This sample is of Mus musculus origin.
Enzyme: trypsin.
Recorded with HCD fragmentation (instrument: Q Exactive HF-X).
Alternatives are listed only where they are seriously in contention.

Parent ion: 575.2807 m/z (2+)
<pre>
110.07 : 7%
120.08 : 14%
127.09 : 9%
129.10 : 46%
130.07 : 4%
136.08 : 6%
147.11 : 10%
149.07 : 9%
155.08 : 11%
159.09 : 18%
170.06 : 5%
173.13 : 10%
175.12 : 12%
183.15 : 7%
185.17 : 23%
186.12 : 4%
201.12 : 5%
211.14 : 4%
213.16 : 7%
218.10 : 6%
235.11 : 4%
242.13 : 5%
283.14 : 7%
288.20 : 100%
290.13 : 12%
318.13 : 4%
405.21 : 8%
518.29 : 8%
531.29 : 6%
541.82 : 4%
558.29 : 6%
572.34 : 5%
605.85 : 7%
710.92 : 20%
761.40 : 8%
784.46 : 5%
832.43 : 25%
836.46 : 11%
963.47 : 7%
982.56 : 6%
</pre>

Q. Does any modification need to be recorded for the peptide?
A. No.

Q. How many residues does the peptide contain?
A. Residue count: 11.

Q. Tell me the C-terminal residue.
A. It is lysine (K).

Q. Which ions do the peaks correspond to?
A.
147.11 y1+ +K
405.21 y5+
518.29 y6+ +L
761.40 y8+ +GW
832.43 y9+ +A
963.47 y10+ +M
318.13 b2+ +WM
129.10 y1-H2O+
290.13 a2+
159.09 W immonium

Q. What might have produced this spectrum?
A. WMAGWLGGGSK (confident, 99%)

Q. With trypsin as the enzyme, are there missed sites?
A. No site was missed.

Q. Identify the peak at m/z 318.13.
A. Ion b2+ is the peak at m/z 318.13: the first 2 residues (WM), charge 1+.

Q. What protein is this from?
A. Thyroid hormone receptor interactor 11 (Trip11, B2RY51), residues 1828 to 1838.